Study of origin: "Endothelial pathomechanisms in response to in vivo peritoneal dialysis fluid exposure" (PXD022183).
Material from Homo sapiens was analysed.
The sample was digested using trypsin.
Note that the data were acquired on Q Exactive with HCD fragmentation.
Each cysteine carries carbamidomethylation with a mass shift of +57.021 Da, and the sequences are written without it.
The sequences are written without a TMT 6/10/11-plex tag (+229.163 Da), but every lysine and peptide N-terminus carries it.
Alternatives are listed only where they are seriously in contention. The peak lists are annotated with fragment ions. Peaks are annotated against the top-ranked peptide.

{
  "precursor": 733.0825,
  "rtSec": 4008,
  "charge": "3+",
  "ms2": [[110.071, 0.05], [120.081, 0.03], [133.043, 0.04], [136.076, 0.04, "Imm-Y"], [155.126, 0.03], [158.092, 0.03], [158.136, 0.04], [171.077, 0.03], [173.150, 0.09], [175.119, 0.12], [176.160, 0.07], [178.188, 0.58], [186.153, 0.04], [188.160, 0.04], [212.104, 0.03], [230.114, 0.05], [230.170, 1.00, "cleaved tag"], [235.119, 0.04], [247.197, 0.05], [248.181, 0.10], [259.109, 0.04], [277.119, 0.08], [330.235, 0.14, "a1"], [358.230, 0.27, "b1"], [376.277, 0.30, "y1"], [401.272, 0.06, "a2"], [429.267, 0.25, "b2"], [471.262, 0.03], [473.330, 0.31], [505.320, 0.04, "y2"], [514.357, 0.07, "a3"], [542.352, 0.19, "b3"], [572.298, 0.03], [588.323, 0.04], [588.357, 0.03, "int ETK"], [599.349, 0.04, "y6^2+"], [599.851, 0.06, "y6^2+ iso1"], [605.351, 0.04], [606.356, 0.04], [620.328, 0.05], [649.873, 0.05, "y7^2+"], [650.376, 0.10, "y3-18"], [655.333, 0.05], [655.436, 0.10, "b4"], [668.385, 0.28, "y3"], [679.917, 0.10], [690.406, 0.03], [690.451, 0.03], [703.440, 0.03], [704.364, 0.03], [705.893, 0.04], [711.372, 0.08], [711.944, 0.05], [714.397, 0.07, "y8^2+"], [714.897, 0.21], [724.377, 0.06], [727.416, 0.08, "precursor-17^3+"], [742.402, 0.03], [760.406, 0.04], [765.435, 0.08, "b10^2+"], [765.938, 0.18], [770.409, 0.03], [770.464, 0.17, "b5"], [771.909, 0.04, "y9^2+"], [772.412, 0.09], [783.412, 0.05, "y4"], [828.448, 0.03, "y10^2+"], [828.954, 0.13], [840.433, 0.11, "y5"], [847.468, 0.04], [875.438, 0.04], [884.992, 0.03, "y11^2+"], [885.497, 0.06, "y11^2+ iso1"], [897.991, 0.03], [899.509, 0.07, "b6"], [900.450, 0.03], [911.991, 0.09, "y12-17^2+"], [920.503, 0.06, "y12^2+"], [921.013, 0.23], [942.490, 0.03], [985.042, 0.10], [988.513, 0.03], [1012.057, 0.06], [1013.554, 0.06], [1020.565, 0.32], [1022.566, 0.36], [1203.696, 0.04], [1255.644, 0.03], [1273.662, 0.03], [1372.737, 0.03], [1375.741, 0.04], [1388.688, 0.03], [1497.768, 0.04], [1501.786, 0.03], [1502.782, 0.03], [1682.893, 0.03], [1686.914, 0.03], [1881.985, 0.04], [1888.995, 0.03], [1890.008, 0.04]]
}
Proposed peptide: QAILDETKGDYEK
Match confidence: 99%
Molecular formula: C89[13C]12H164N19[15N]3O31
Error: +0.5 ppm
Intensity explained: 44%
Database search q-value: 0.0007
Taxon: Homo sapiens
Observed mass: 2196.226 Da
Cleavage: one end was not made by the enzyme
Order not fixed by the main ion series: none